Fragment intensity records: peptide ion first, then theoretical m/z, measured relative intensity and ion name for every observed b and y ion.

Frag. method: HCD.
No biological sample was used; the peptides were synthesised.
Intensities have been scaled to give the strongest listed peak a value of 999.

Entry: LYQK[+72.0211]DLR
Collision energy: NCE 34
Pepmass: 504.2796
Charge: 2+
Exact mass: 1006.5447
|m/z (Th)|Abund|Ion|
|---:|---:|---:|
|175.119|210|y1|
|277.155|91|b2|
|288.203|591|y2|
|366.206|34|y5++|
|403.230|149|y3|
|405.213|39|b3|
|447.738|52|y6++|
|603.346|388|y4|
|720.356|8|b5|
|731.405|999|y5|
|894.468|444|y6|

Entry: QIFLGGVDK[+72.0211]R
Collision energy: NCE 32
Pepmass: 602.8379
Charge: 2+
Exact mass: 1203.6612
|m/z (Th)|Abund|Ion|
|---:|---:|---:|
|175.119|141|y1|
|242.150|332|b2|
|323.680|6|y5++|
|352.190|10|y6++|
|375.235|628|y2|
|389.218|158|b3|
|408.732|18|y7++|
|482.267|9|y8++|
|490.262|92|y3|
|502.302|14|b4|
|538.809|2|y9++|
|559.324|9|b5|
|589.330|53|y4|
|616.345|2|b6|
|646.352|205|y5|
|703.373|999|y6|
|715.414|2|b7|
|816.457|366|y7|
|963.526|714|y8|
|1076.610|35|y9|

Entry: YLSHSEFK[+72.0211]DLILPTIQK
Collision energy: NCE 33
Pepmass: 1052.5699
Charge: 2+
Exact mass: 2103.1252
|m/z (Th)|Abund|Ion|
|---:|---:|---:|
|147.113|103|y1|
|275.171|200|y2|
|277.155|53|b2|
|388.255|167|y3|
|489.303|76|y4|
|501.246|67|b4|
|586.356|999|y5|
|588.278|89|b5|
|590.269|105|b9++|
|646.812|70|b10++|
|699.440|339|y6|
|717.320|121|b6|
|812.524|59|y7|
|864.389|129|b7|
|914.496|34|y15++|
|925.608|60|y8|
|1040.635|70|y9|
|1064.505|138|b8|
|1179.532|371|b9|
|1240.751|45|y10|
|1292.616|464|b10|
|1405.700|401|b11|
|1516.862|43|y12|
|1518.784|193|b12|
|1603.894|73|y13|

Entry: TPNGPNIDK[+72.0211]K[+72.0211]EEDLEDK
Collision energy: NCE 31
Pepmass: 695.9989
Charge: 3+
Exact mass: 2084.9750
|m/z (Th)|Abund|Ion|
|---:|---:|---:|
|147.113|448|y1|
|199.108|297|b2|
|262.140|649|y2|
|313.151|787|b3|
|370.172|234|b4|
|391.182|353|y3|
|467.225|56|b5|
|504.266|316|y4|
|539.251|94|y8++|
|581.268|142|b6|
|605.309|22|b10++|
|619.293|280|y5|
|639.309|94|y9++|
|694.352|282|b7|
|748.336|507|y6|
|753.365|7|y11++|
|809.379|161|b8|
|810.386|290|y12++|
|848.407|17|b14++|
|877.379|999|y7|
|887.423|148|y14++|
|1009.495|254|b9|
|1077.495|418|y8|
|1209.611|7|b10|
|1277.611|53|y9|

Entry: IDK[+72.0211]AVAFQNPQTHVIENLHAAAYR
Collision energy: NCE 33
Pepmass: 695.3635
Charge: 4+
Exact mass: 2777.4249
|m/z (Th)|Abund|Ion|
|---:|---:|---:|
|175.119|74|y1|
|229.118|130|b2|
|338.182|65|y2|
|344.680|181|y6++|
|401.222|31|y7++|
|409.219|71|y3|
|409.226|71|b7++|
|429.234|542|b3|
|458.243|22|y8++|
|480.257|162|y4|
|500.271|222|b4|
|522.765|37|y9++|
|530.277|10|b9++|
|551.294|409|y5|
|573.969|244|y15+++|
|579.307|46|y10++|
|599.340|64|b5|
|611.983|100|y16+++|
|628.841|50|y11++|
|654.670|49|y17+++|
|670.377|33|b6|
|688.353|320|y6|
|697.370|128|y12++|
|703.692|167|y18+++|
|727.371|193|y19+++|
|747.894|151|y13++|
|760.394|91|y20+++|
|784.073|49|y21+++|
|801.437|74|y7|
|811.924|34|y14++|
|817.445|18|b7|
|860.450|999|y15++|
|915.480|130|y8|
|917.471|374|y16++|
|981.501|107|y17++|
|1044.522|206|y9|
|1055.035|187|y18++|
|1090.553|250|y19++|
|1140.088|47|y20++|
|1157.606|362|y10|
|1175.606|40|y21++|
|1256.675|171|y11|
|1393.734|111|y12|
|1494.781|72|y13|
|1719.893|33|y15|

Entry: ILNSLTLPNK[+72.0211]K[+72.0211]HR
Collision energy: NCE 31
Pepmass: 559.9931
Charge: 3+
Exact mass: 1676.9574
|m/z (Th)|Abund|Ion|
|---:|---:|---:|
|175.119|999|y1|
|227.175|276|b2|
|312.178|90|y2|
|341.218|91|b3|
|462.257|762|y6++|
|518.799|83|y7++|
|541.334|32|b5|
|569.322|58|y8++|
|625.864|63|y9++|
|669.380|86|y10++|
|712.410|74|y4|
|726.402|211|y11++|
|755.466|48|b7|
|826.453|15|y5|
|923.506|777|y6|
|1036.590|23|y7|
|1137.637|144|y8|
|1250.722|51|y9|

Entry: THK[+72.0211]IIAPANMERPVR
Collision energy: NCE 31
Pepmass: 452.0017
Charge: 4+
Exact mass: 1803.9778
|m/z (Th)|Abund|Ion|
|---:|---:|---:|
|175.119|392|y1|
|186.124|6|y3++|
|220.119|19|b3++|
|239.114|90|b2|
|274.187|86|y2|
|276.661|5|b4++|
|333.203|15|b5++|
|357.191|207|y9+++|
|368.721|6|b6++|
|371.240|27|y3|
|418.564|5|y11+++|
|439.230|222|b3|
|451.237|125|y7++|
|456.259|28|y12+++|
|486.756|160|y8++|
|511.273|8|b13+++|
|527.341|20|y4|
|535.282|999|y9++|
|552.314|295|b4|
|570.801|182|y10++|
|627.343|26|y11++|
|665.398|94|b5|
|683.885|7|y12++|
|736.435|35|b6|
|766.406|6|b13++|
|901.467|15|y7|
|972.504|7|y8|

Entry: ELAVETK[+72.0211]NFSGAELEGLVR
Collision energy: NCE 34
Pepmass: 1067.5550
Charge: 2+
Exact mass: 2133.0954
|m/z (Th)|Abund|Ion|
|---:|---:|---:|
|175.119|506|y1|
|243.134|520|b2|
|274.187|90|y2|
|314.171|653|b3|
|387.271|31|y3|
|413.239|120|b4|
|444.293|456|y4|
|542.282|45|b5|
|573.336|162|y5|
|643.330|67|b6|
|686.420|290|y6|
|746.394|51|y13++|
|815.462|201|y7|
|886.499|148|y8|
|943.521|574|y9|
|1030.553|999|y10|
|1177.621|592|y11|
|1291.664|947|y12|
|1491.780|420|y13|
|1592.828|484|y14|
|1721.870|395|y15|
|1820.939|44|y16|

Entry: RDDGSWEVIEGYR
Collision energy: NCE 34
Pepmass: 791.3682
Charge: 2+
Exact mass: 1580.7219
|m/z (Th)|Abund|Ion|
|---:|---:|---:|
|175.119|999|y1|
|272.135|243|b2|
|338.182|49|y2|
|387.162|990|b3|
|395.204|760|y3|
|524.246|101|y4|
|531.216|63|b5|
|637.330|111|y5|
|717.295|91|b6|
|736.399|268|y6|
|846.338|435|b7|
|865.441|139|y7|
|945.406|349|b8|
|1051.521|132|y8|
|1058.490|198|b9|
|1187.533|418|b10|
|1195.574|878|y10|
|1244.554|131|b11|
|1310.601|279|y11|
|1407.618|114|b12|
|1425.628|267|y12|

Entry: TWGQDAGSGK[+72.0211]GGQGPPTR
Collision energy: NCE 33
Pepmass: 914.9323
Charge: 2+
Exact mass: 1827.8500
|m/z (Th)|Abund|Ion|
|---:|---:|---:|
|175.119|379|y1|
|288.134|465|b2|
|345.156|71|b3|
|373.219|76|y3|
|470.272|387|y4|
|527.294|304|y5|
|655.352|108|y6|
|712.374|166|y7|
|769.395|767|y8|
|969.511|152|y9|
|1026.533|642|y10|
|1113.565|368|y11|
|1170.586|999|y12|
|1241.623|655|y13|
|1356.650|553|y14|
|1484.709|122|y15|
|1541.730|528|y16|

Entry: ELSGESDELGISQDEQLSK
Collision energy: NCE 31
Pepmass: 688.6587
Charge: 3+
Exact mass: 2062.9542
|m/z (Th)|Abund|Ion|
|---:|---:|---:|
|147.113|178|y1|
|234.145|255|y2|
|243.134|320|b2|
|302.669|30|y5++|
|330.166|775|b3|
|347.229|217|y3|
|467.727|80|y8++|
|524.269|11|y9++|
|604.330|100|y5|
|609.322|95|y11++|
|718.289|31|b7|
|719.357|278|y6|
|731.357|96|y13++|
|839.394|9|y15++|
|847.332|73|b8|
|847.416|152|y7|
|934.448|999|y8|
|1017.437|136|b10|
|1047.532|79|y9|
|1104.553|14|y10|
|1130.521|44|b11|
|1217.553|25|b12|
|1461.707|14|y13|